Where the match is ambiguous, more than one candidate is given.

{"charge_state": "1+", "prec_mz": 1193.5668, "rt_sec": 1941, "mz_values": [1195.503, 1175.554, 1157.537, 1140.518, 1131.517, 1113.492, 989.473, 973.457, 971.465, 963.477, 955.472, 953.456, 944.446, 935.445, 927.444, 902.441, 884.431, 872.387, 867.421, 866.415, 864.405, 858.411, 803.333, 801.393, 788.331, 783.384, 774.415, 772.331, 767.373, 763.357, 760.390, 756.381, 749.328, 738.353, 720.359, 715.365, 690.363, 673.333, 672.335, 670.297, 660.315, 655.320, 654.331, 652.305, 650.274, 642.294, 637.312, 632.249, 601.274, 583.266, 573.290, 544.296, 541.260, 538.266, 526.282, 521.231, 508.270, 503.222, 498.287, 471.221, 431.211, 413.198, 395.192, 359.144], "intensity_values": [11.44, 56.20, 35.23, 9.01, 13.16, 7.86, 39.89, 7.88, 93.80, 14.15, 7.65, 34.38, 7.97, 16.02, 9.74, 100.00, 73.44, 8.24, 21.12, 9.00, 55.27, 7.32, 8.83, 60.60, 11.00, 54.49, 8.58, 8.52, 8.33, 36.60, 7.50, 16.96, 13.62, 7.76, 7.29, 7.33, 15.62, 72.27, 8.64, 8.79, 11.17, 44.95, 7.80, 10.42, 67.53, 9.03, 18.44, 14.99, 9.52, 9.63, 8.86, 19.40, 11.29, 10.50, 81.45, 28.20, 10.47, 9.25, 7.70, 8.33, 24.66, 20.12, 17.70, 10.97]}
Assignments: 521.231 = y4; 650.274 = y5; 763.357 = y6; 864.405 = y7; 963.477 = y8; 431.211 = b4; 544.296 = b5; 673.333 = b6; 801.393 = b7; 902.441 = b8; 989.473 = b9; 503.222 = y4-H2O; 526.282 = b5-H2O; 655.320 = b6-H2O; 783.384 = b7-H2O; 884.431 = b8-H2O; 971.465 = b9-H2O; 1175.554 = parent-H2O
Peptide candidates:
#1 ETVTIEQTSW | 0.99
Modifications: none
Chemical formula: C52H80N12O20
Calculated mass: 1192.5612 Da
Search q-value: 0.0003
Species: Homo sapiens
Measured neutral mass: 1192.560 Da
Stretches of unproven order: E1-T2

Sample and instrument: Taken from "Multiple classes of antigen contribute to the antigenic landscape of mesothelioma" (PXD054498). The analysed material came from Homo sapiens. Experimental condition: material: pleural effusion cells; clinical group: epithelioid malignant pleural mesothelioma; extract: HLA class I peptides (W6/32 immunoprecipitation). The peptides were measured without protease digestion. Data were collected on Bruker Daltonics timsTOF series.